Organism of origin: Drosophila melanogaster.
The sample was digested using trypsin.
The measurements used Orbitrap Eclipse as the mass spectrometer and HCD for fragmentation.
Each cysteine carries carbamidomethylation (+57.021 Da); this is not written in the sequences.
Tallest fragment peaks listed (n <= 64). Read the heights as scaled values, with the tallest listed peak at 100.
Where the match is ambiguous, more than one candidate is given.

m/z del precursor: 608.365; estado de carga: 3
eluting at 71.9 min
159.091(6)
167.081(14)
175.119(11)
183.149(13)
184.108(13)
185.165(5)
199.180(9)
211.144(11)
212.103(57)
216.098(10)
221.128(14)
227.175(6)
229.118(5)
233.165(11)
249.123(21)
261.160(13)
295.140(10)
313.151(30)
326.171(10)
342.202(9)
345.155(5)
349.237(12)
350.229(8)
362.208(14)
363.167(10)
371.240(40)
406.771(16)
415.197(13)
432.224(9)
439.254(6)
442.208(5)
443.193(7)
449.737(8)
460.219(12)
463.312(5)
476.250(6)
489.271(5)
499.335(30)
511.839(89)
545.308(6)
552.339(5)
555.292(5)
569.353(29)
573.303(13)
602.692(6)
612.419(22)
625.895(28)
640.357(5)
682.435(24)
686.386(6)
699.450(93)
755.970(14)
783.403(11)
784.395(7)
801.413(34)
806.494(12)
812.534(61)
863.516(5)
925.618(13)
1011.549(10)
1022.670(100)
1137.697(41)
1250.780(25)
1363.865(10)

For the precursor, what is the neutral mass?
1822.073 Da [(m/z − 1.00728) × 3].

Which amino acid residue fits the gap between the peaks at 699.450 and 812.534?
The spacing comes out at 113.084. That corresponds to leucine or isoleucine (L/I), residue mass 113.084.

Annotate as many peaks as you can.
y1 +R (175.119), y3 +PV (371.240), y4 +K (499.335), y5 +L (612.419), y6 +S (699.450), y6(2+) (350.229), y7 +L (812.534), y7(2+) (406.771), y8 +L (925.618), y8(2+) (463.312), y9 +P (1022.670), y9(2+) (511.839), y10 +D (1137.697), y10(2+) (569.353), y11 +L (1250.780), y11(2+) (625.895), y12 +L (1363.865), y12(2+) (682.435), y13(2+) +F (755.970), y14(2+) +T (806.494), y15(2+) +N (863.516), b2 +PN (212.103), b3 +T (313.151), b4 +F (460.219), b5 +L (573.303), b6 +L (686.386), b7 +D (801.413), b9 +PL (1011.549), b3-18 (295.140), b4-18 (442.208), b4-17 (443.193), b5-18 (555.292), b7-18 (783.403), a2 (184.108), a4 (432.224), a5 (545.308), p-17(3+) (602.692), internal-PL-28 (183.149), internal-LL-28 (199.180), internal-PL (211.144), internal-NT (216.098), internal-TF-28 (221.128), internal-LL (227.175), internal-LD (229.118), internal-FL-28 (233.165), internal-TF (249.123), internal-FL (261.160), internal-LDP (326.171), internal-LLD (342.202), internal-NTF-18 (345.155), internal-TFL (362.208), internal-NTF (363.167), internal-LLDP (439.254), internal-NTFL (476.250), internal-FLLD (489.271)

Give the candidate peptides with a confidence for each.
PNTFLLDPLLSLKPVR
Estimated confidence: very strong
Lower-ranked matches: none found

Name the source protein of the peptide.
Eukaryotic translation initiation factor 3 subunit M (eIF3m, Q7JVI3), residues 216 to 231.

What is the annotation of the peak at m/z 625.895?
m/z 625.895, ion y11(2+), the last 11 residues (LDPLLSLKPVR), charge 2+.

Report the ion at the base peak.
m/z 1022.670 = y9; the last 9 residues (PLLSLKPVR), charge 1+.